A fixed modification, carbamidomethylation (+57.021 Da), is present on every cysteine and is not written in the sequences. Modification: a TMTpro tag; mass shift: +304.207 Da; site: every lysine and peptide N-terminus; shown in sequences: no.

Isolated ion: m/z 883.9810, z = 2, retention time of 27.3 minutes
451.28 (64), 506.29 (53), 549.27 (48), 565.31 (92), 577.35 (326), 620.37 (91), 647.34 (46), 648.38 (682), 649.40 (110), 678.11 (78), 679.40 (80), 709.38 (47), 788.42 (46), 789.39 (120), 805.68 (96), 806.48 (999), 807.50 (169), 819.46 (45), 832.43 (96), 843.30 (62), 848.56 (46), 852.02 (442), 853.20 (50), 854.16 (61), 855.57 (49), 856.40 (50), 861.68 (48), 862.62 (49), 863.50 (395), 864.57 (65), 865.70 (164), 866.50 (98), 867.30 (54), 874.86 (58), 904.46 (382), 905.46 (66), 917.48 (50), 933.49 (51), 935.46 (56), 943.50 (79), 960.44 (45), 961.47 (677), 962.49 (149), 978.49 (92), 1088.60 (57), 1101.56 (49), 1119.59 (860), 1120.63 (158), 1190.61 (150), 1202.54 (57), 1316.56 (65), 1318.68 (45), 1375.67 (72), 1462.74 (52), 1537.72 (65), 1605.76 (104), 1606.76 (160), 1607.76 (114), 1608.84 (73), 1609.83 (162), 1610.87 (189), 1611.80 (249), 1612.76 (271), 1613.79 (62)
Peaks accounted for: 451.28 is y1 +K, 565.31 is y3 +GG, 709.38 is y5 +GS, 806.48 is y6 +P, 935.46 is y7 +E, 1119.59 is y9 +PS, 1190.61 is y10 +A, 1318.68 is y12 +GA, 1375.67 is y13 +G, 506.29 is b3 +SGG, 577.35 is b4 +A, 648.38 is b5 +A, 832.43 is b7 +PS, 961.47 is b8 +E, 1202.54 is b11 +PGS, 1316.56 is b13 +GG, 788.42 is y6-H2O, 789.39 is y6-NH3, 917.48 is y7-H2O, 1101.56 is y9-H2O, 943.50 is b8-H2O, 549.27 is a4, 620.37 is a5, 933.49 is a8, 649.40 is b5 isotope, 807.50 is y6 isotope, 962.49 is b8 isotope, 1120.63 is y9 isotope
Peptide candidates:
1. SGGAAPSEPGSGGK (firm, 99%)
Elemental formula: C62[13C]14H125N17[15N]4O26 | Theoretical neutral mass: 1765.9456 Da | Bond coverage: 10 of 13 | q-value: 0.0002 | Measured neutral mass: 1765.947 Da | Order not fixed by the main ion series: P6-S7, G10-S11

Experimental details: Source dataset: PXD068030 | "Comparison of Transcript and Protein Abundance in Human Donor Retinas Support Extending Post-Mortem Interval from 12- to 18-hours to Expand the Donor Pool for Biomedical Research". The sample comes from Homo sapiens. Retina punches were lysed in SDS/TEAB by bead beating and sonication, then S-Trap trypsin digested and TMTpro 16-plex labelled. The mixture was split into 20 online high-pH fractions, then run on low-pH 140-min RP LC on an Orbitrap Eclipse with SPS-MS3. Sample details: material: retina (macular punch inferior to fovea); mixed in multiplex: post-mortem interval 12 h and 18 h, 7 donors; fraction: high pH fraction 21% acetonitrile. Digestion: trypsin. Tandem mass spectra were obtained on Orbitrap Eclipse by means of CID fragmentation. Low-resolution MS/MS; allow 0.5 m/z on fragment masses.